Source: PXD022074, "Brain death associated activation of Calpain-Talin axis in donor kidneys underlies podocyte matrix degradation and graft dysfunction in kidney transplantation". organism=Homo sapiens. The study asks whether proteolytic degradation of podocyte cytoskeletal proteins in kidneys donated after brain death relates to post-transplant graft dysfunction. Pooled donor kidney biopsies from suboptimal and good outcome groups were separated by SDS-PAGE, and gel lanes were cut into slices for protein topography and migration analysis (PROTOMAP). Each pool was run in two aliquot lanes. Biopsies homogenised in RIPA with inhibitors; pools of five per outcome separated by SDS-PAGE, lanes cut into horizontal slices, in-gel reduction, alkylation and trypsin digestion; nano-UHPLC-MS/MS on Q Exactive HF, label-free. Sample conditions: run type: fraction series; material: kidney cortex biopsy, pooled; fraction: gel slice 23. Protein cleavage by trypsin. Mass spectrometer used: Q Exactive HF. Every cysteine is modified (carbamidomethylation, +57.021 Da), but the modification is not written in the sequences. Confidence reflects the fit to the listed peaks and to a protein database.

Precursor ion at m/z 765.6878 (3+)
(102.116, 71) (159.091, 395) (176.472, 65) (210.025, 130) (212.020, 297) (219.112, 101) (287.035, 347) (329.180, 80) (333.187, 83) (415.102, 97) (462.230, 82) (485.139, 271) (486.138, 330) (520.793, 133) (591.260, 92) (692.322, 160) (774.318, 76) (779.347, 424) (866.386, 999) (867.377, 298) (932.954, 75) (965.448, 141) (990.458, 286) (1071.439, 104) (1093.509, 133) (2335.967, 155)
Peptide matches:
1) WEDGSRDGVSLGAVSSTEEASR - fairly confident, 90%
Modified residues: none
Chemical formula: C93H147N29O39
Precursor mass error: +0.2 ppm
Backbone bonds with an ion: 9 of 21
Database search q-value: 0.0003
Source protein: Small integral membrane protein 1 (SMIM1, B2RUZ4)
Taxon: Homo sapiens
Measured neutral mass: 2294.042 Da
Explained peaks:
ion	m/z
y8	866.39
y7	779.35
W immonium	159.09
y20^2	990.46
y6	692.32
y9	965.45
y11	1093.51
b10-H2O	1071.44
y3	333.19
y4	462.23
SLGA internal	329.18
y19^2	932.95